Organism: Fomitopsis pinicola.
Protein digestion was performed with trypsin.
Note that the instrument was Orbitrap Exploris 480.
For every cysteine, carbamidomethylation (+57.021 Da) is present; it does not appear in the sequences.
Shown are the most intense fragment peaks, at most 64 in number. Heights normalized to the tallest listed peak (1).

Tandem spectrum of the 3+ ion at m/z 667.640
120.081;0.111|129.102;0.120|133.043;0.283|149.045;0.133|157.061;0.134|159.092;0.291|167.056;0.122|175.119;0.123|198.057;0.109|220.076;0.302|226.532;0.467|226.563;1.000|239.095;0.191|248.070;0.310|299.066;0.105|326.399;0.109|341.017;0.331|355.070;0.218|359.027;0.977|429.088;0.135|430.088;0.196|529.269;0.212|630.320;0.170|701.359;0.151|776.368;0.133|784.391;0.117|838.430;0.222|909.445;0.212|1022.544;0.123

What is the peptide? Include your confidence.
  CSWCVNTALAHATPEQR	near certain, 99%

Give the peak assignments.
b2 = 248.07, a2 = 220.08, imm W = 159.09, a1 = 133.04, y7 = 838.43, y8 = 909.45, y4 = 529.27, y5 = 630.32, y6 = 701.36, y1 = 175.12, y9 = 1022.54, y14^2+ = 784.39

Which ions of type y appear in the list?
y1, y4, y5, y6, y7, y8, y9 and y14.

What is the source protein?
(2E,6E)-farnesyl diphosphate synthase (DAEQUDRAFT_671812, A0A165PJY5, Daedalea quercina), residues 271 to 287; the same sequence is also encoded elsewhere (other genes: 1).

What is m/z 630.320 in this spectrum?
Peak at m/z 630.320, assigned y5: the last 5 residues (TPEQR), charge 1+.

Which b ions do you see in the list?
b2.